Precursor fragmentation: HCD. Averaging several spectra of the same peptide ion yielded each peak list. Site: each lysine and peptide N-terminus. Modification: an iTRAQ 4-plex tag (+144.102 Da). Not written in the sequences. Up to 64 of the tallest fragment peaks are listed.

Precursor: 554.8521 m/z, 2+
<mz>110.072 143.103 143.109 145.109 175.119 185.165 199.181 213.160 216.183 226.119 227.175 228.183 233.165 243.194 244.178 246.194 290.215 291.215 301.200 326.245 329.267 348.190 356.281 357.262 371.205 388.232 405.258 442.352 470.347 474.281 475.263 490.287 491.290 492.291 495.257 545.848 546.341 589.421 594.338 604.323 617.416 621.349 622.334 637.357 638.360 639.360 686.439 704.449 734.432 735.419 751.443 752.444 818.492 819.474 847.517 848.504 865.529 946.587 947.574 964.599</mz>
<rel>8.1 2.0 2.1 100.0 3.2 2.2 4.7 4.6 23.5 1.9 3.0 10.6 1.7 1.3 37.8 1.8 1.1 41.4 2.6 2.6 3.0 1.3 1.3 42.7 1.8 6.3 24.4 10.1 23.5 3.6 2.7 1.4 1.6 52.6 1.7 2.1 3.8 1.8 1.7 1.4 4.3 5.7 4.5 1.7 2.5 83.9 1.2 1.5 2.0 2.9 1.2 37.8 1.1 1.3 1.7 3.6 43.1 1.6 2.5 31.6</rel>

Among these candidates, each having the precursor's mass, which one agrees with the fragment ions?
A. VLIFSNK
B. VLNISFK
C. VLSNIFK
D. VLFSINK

Choose A, VLIFSNK. Count of matched b and y ions: 12 for A, 6 for B, 6 for C and 8 for D.

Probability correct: 99%
Fragment ions:
| m/z | ion |
|---|---|
| 145.109 | intact tag |
| 199.181 | int LI-CO |
| 216.183 | a1 |
| 227.175 | int LI |
| 244.178 | b1 |
| 291.215 | y1 |
| 329.267 | a2 |
| 348.190 | int IFS |
| 357.262 | b2 |
| 388.232 | y2-NH3 |
| 405.258 | y2 |
| 442.352 | a3 |
| 470.347 | b3 |
| 474.281 | y3-H2O |
| 475.263 | y3-NH3 |
| 492.291 | y3 |
| 545.848 | parent-H2O^2 |
| 546.341 | parent-NH3^2 |
| 589.421 | a4 |
| 617.416 | b4 |
| 621.349 | y4-H2O |
| 622.334 | y4-NH3 |
| 639.360 | y4 |
| 686.439 | b5-H2O |
| 704.449 | b5 |
| 734.432 | y5-H2O |
| 735.419 | y5-NH3 |
| 752.444 | y5 |
| 818.492 | b6 |
| 847.517 | y6-H2O |
| 848.504 | y6-NH3 |
| 865.529 | y6 |